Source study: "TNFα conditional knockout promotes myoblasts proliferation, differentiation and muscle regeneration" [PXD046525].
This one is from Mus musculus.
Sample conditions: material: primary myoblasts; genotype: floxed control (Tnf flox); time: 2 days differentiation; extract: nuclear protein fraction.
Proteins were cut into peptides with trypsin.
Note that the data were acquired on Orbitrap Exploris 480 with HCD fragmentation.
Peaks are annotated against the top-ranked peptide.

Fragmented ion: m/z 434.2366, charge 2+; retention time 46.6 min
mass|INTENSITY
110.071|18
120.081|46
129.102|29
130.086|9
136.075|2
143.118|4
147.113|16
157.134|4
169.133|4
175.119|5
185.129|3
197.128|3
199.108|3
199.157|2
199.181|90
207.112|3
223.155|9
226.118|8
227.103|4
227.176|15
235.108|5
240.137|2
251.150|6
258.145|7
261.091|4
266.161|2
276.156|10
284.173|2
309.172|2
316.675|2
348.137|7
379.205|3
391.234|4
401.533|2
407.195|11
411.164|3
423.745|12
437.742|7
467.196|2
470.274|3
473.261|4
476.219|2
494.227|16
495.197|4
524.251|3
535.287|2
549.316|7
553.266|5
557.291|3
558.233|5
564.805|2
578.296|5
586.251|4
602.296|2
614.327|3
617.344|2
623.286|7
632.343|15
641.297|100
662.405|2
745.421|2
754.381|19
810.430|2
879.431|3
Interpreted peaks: 147.113 is y1 +K | 276.156 is y2 +E | 407.195 is y3 +M | 494.227 is y4 +S | 641.297 is y5 +F | 754.381 is y6 +I | 227.176 is b2 +LI | 129.102 is y1-H2O | 130.086 is y1-NH3 | 258.145 is y2-H2O | 476.219 is y4-H2O | 623.286 is y5-H2O | 199.181 is a2 | 207.112 is int(FS-CO) | 235.108 is int(FS) | 261.091 is int(ME) | 120.081 is F immonium
Sequence: LIFSMEK
ID confidence: very strong, 99%
PTMs: none; Monoisotopic mass: 866.4572 Da; Intensity explained: 66%; Backbone bonds with an ion: 6 of 6; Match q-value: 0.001; Protein's organism: Mus musculus; Order taken from the database: none